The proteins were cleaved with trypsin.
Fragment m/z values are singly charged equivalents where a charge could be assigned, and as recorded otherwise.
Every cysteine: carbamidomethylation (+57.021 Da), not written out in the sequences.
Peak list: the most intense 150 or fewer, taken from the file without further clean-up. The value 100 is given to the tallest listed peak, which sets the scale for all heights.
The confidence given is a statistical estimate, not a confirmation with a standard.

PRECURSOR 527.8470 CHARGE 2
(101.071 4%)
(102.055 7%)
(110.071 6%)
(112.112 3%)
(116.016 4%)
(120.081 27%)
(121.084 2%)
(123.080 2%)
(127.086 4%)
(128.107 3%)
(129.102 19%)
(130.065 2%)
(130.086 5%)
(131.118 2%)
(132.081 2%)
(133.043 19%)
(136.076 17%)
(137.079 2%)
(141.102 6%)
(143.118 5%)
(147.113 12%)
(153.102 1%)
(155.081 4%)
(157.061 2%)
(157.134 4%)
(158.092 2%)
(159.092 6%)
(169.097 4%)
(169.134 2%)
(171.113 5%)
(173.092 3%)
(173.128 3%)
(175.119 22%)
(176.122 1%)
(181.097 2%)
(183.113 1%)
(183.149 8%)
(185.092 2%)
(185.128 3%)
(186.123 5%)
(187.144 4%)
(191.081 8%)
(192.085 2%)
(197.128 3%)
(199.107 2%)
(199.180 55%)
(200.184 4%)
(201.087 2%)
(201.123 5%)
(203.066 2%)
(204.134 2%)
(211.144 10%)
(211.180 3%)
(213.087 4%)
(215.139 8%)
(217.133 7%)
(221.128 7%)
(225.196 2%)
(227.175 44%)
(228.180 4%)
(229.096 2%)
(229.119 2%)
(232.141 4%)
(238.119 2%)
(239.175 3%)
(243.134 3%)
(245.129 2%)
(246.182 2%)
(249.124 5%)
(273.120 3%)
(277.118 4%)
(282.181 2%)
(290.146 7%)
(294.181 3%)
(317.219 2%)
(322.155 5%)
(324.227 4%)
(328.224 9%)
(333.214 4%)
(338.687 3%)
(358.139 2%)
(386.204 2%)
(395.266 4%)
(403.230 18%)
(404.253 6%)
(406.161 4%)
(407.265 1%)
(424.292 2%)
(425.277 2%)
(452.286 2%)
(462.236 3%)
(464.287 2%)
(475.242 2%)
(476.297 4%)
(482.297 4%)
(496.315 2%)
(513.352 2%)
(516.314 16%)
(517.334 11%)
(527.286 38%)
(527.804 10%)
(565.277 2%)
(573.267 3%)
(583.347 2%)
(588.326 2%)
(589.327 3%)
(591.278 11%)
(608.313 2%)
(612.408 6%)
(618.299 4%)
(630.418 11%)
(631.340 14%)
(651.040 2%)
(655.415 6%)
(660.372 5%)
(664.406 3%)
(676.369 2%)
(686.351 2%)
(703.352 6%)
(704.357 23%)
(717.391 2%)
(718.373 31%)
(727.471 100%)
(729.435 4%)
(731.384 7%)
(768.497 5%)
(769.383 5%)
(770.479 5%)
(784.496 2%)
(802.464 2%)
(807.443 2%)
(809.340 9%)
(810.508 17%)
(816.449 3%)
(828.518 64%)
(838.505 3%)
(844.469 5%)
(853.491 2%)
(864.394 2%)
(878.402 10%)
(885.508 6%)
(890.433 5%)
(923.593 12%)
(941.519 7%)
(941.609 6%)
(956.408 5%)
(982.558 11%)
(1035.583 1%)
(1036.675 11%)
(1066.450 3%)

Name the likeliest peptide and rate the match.
LLTPLLASVK (0.99)

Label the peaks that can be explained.
129.102 y1-H2O+, 130.086 y1-NH3+, 147.113 y1+, 199.180 a2+, 200.184 a2+ iso1, 227.175 b2+, 228.180 b2+ iso1, 246.182 y2+, 324.227 internal PLL, 328.224 b3+, 333.214 y3+, 395.266 internal PLLA, 404.253 y4+, 407.265 b4-H2O+, 425.277 b4+, 482.297 internal PLLAS, 517.334 y5+, 612.408 y6-H2O+, 630.418 y6+, 727.471 y7+, 810.508 y8-H2O+, 828.518 y8+, 923.593 y9-H2O+, 941.609 y9+

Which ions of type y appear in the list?
y1, y2, y3, y4, y5, y6, y7, y8 and y9.

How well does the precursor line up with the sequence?
The theoretical m/z is 527.8472, which gives an error of -0.3 ppm.

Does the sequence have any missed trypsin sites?
No, none.